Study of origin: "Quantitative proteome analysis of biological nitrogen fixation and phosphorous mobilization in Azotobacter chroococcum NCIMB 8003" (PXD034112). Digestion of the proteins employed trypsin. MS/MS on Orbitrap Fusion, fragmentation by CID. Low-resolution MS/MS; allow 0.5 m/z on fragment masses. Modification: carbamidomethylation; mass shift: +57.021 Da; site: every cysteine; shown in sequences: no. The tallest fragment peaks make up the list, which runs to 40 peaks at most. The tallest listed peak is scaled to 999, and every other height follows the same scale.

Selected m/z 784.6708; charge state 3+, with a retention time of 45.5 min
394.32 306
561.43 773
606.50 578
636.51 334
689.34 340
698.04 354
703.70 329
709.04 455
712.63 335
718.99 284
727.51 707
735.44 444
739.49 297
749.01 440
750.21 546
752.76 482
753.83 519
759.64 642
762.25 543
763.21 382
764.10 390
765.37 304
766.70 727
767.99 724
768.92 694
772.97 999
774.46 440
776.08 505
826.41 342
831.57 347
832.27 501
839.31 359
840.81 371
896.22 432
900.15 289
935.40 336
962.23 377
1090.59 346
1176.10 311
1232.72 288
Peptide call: MGEVHDGAATM[+15.9949]DWM[+15.9949]VQEQER - leaning, 65% / M[+15.9949]GEVHDGAATMDWM[+15.9949]VQEQER - doubtful, 25%
Precursor neutral mass: 2350.991 Da
Fragment annotation, taking the likeliest candidate:
561.43 y4 or y8++
832.27 b15++
896.22 b16++
689.34 y5
935.40 y7
900.15 y15++